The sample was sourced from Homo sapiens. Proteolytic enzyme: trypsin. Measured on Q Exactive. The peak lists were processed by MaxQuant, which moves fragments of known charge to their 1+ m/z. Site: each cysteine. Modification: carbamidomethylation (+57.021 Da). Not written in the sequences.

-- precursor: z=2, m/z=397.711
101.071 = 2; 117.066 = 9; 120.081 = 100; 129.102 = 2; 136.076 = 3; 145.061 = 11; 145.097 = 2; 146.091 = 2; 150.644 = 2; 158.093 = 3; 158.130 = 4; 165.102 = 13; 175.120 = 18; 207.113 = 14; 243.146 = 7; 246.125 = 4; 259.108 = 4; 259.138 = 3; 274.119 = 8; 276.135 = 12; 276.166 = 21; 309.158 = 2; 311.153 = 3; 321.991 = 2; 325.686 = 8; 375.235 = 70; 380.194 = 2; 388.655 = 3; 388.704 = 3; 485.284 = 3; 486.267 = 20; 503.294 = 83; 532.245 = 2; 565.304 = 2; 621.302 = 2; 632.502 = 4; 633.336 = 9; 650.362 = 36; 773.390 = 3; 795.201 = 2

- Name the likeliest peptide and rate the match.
  GSFQVTR (very high, 99%)

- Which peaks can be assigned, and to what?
  175.120: y1+, 276.166: y2+, 375.235: y3+, 503.294: y4+, 650.362: y5+, 325.686: y5++, 145.061: b2+, 158.093: y1-NH3+, 259.138: y2-NH3+, 485.284: y4-H2O+, 486.267: y4-NH3+, 243.146: y4-H2O++, 633.336: y5-NH3+, 274.119: b3-H2O+, 117.066: a2+, 388.704: prec-H2O++, 276.135: int(FQ), 101.071: immonium Q, 120.081: immonium F

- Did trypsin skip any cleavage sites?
  Zero missed sites.